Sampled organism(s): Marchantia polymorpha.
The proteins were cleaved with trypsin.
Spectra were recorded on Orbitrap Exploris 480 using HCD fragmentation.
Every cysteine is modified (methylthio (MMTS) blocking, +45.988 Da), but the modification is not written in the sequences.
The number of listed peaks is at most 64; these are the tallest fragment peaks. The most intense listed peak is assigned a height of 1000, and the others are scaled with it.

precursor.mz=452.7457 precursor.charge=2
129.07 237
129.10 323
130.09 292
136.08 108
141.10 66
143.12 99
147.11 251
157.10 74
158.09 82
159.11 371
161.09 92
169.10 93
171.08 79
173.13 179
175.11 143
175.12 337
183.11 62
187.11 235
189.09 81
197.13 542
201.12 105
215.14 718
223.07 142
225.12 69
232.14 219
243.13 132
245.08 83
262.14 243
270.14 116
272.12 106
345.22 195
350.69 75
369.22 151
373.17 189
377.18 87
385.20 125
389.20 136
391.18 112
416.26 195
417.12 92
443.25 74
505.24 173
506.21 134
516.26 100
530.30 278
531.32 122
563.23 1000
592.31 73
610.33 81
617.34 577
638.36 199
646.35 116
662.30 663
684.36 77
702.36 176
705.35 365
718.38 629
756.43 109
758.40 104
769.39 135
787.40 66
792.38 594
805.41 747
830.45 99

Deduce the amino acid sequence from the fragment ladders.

The precursor sits at m/z 452.7457 with charge 2+, so the neutral mass is 903.477 Da.

y series, reading in from the C-terminus, initial value water plus a proton (19.018):
y1 175.12: +156.10 = R
y2 232.14: +57.02 = G
y3 345.22: +113.08 = L/I
y4 416.26: +71.04 = A
y5 530.30: +114.04 = N
y6 617.34: +87.04 = S
y7 718.38: +101.04 = T
y8 805.41: +87.03 = S
Subtracting the last y ion from MH+: 99.07 = V

The matching peptide is VSTSNAIGR; 903.477 Da is its calculated mass. The mass differences alone cannot distinguish L from I.

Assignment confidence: 99%
Annotated peaks: 158.09 y1-NH3 | 159.11 a2 | 169.10 b2-H2O | 175.12 y1 | 187.11 b2 | 232.14 y2 | 270.14 b3-H2O | 345.22 y3 | 350.69 y7-H2O++ | 416.26 y4 | 530.30 y5 | 617.34 y6 | 718.38 y7 | 787.40 y8-H2O | 805.41 y8